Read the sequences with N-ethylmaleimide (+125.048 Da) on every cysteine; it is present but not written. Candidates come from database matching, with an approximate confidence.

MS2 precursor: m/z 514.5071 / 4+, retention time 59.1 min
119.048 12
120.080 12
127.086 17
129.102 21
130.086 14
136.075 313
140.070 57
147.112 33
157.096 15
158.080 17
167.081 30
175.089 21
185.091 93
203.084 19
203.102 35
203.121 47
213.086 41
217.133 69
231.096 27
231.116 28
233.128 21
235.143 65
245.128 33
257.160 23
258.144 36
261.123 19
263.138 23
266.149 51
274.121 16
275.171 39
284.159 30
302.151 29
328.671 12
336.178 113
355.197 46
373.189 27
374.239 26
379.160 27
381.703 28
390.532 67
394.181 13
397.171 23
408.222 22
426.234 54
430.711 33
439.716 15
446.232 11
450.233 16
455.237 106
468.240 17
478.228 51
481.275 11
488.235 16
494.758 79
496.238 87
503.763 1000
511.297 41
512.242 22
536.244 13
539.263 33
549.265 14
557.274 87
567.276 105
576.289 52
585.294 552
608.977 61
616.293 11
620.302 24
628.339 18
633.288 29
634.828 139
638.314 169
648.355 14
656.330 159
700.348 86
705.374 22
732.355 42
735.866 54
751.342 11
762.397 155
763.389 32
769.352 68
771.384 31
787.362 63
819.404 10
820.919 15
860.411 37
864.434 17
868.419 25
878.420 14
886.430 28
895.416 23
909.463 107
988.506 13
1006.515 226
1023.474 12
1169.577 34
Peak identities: imm. F 120.080, y1-H2O 129.102, y1-NH3 130.086, imm. Y 136.075, y1 147.112, internal-PS-CO 157.096, internal-PS-H2O 167.081, internal-AM-CO 175.089, internal-PS 185.091, internal-AM 203.084, a2 203.102, internal-MV-CO 203.121, b2-H2O 213.086, internal-PF-CO 217.133, b2 231.096, internal-MV 231.116, internal-YP-CO 233.128, internal-VY-CO 235.143, internal-PF 245.128, y2-H2O 257.160, y2-NH3 258.144, internal-YP 261.123, internal-VY 263.138, internal-PSV-H2O 266.149, internal-AAM 274.121, y2 275.171, internal-PSV 284.159, internal-AMV 302.151, y9³⁺ 336.178, internal-PSVA 355.197, y7-NH3²⁺ 373.189, y3 374.239, y7²⁺ 381.703, y10³⁺ 390.532, internal-MVY 394.181, b4-H2O 397.171, internal-PSVAA 426.234, y8²⁺ 455.237, b5-H2O 496.238, y9²⁺ 503.763, y4 511.297, internal-PSVAAM 557.274, b6-H2O 567.276, y17³⁺ 608.977, internal-PFGGHH 633.288, y11²⁺ 634.828, b7-H2O 638.314, y5 648.355, y12²⁺ 700.348, y6 705.374, y13²⁺ 735.866, y7 762.397, b8-H2O 769.352, y14²⁺ 771.384, b8 787.362, y15²⁺ 820.919, y16²⁺ 864.434, b9-H2O 868.419, b9 886.430, y8 909.463, y9 1006.515, y10 1169.577
Putative peptide: ETPSVAAMVYPFGGHHVQK - high, 99%
Elemental formula: C93H139N25O26S
Monoisotopic mass: 2054.0044 Da
Precursor error: -2.5 ppm
Bond coverage: 17 of 18
Measured neutral mass: 2053.999 Da

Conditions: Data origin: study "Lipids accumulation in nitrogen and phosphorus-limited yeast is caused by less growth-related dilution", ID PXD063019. The study covers Yarrowia lipolytica and Rhodotorula toruloides. Recorded for this sample: strain: IFO0880; material: cells; method: label-free data-dependent acquisition, Orbitrap Fusion Lumos. The protein sample was treated with trypsin for digestion. Fragmented using HCD.